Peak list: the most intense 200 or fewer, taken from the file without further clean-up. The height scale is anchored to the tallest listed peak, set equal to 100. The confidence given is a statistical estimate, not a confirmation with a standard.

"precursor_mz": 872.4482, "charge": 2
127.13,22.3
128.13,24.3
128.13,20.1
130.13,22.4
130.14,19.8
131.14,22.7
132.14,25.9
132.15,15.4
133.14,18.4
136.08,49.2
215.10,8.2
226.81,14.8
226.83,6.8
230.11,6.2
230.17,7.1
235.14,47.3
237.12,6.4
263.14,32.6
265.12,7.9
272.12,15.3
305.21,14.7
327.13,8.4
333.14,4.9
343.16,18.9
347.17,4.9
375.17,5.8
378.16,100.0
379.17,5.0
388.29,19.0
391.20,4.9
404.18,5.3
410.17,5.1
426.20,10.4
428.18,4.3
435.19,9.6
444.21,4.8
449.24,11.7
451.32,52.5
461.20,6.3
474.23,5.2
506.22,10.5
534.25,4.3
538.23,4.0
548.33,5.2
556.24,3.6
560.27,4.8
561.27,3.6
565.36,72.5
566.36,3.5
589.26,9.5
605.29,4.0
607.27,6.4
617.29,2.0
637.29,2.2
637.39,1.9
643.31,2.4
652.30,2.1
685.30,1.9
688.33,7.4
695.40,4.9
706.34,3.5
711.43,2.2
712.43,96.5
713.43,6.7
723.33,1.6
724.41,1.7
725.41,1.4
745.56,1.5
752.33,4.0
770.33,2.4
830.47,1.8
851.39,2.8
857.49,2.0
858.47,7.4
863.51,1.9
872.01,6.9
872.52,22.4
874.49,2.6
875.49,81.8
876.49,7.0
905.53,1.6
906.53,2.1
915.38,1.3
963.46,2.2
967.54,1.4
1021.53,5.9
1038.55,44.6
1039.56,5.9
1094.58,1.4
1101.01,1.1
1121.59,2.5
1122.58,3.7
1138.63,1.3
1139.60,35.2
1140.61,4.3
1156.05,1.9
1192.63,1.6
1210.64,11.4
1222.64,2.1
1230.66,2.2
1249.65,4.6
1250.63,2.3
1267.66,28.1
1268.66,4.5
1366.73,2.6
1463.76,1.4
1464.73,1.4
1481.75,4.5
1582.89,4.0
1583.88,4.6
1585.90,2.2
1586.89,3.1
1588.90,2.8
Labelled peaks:
451.32 → y1
565.36 → y2
712.43 → y3
875.49 → y4
1038.55 → y5
1139.60 → y6
1210.64 → y7
1267.66 → y8
1366.73 → y9
1481.75 → y10
263.14 → b2
378.16 → b3
534.25 → b5
605.29 → b6
706.34 → b7
548.33 → y2-NH3
695.40 → y3-NH3
857.49 → y4-H2O
858.47 → y4-NH3
1021.53 → y5-NH3
1121.59 → y6-H2O
1122.58 → y6-NH3
1192.63 → y7-H2O
1249.65 → y8-H2O
1250.63 → y8-NH3
1464.73 → y10-NH3
688.33 → b7-H2O
851.39 → b8-H2O
235.14 → a2
215.10 → int(VD)
230.11 → int(GAT)
237.12 → int(TY-CO)
265.12 → int(TY)
272.12 → int(DVG)
327.13 → int(YY)
343.16 → int(DVGA)
410.17 → int(TYY-H2O)
428.18 → int(TYY)
136.08 → imm(Y)
305.21 → tag ion
127.13 → reporter
128.13 → reporter
128.13 → reporter
130.13 → reporter
130.14 → reporter
131.14 → reporter
132.14 → reporter
132.15 → reporter
133.14 → reporter
379.17 → b3+i
566.36 → y2+i
713.43 → y3+i
876.49 → y4+i
1039.56 → y5+i
1140.61 → y6+i
1268.66 → y8+i
Putative IDs:
* YVDVGATYYFNK(tmtpro), 0.99
Modified residues: a TMTpro tag on K12 | Theoretical neutral mass: 1742.8840 Da | Share of listed intensity explained: 80% | Bond coverage: 10 of 11 | Measured neutral mass: 1742.882 Da

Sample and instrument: Protease for the digest: trypsin. The instrument used was Orbitrap Fusion Lumos.